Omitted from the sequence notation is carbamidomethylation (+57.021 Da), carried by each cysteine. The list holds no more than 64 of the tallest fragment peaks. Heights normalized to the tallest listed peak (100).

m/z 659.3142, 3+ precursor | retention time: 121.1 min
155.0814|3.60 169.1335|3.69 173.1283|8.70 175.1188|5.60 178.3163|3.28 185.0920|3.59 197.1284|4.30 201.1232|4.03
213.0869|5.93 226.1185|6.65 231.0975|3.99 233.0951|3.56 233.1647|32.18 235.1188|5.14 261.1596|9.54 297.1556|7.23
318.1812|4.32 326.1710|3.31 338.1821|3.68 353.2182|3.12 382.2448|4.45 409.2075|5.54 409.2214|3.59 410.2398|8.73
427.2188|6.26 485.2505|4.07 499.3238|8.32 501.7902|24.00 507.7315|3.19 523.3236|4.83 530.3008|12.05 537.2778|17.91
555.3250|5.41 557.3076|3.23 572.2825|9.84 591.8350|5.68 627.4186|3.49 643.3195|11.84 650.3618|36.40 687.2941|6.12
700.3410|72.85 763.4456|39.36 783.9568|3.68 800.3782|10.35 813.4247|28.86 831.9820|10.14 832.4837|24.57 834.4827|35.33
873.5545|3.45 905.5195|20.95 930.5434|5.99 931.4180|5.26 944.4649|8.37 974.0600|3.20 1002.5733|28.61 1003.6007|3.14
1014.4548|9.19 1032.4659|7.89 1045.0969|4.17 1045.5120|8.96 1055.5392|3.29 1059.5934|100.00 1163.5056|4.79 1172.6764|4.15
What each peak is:
175.1188,y1 +R
485.2505,y3 +YF
572.2825,y4 +S
643.3195,y5 +A
700.3410,y6 +G
813.4247,y7 +L
944.4649,y8 +M
1045.5120,y9 +T
687.2941,b6
800.3782,b7 +I
931.4180,b8 +M
1032.4659,b9 +T
1163.5056,b10 +M
297.1556,b3-H2O
1014.4548,b9-H2O
507.7315,b9-H2O++
Best match: ADKQDEIMTMLGASYFR
ID confidence: secure
Error: +1.4 ppm; Intensity explained: 27%; Cleavages seen: 10 of 16

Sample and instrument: Sample conditions: organism: Homo sapiens; method: Orbitrap Fusion Lumos, trypsin digest, EThcD. Proteins were cut into peptides with trypsin. The method of fragmentation was HCD.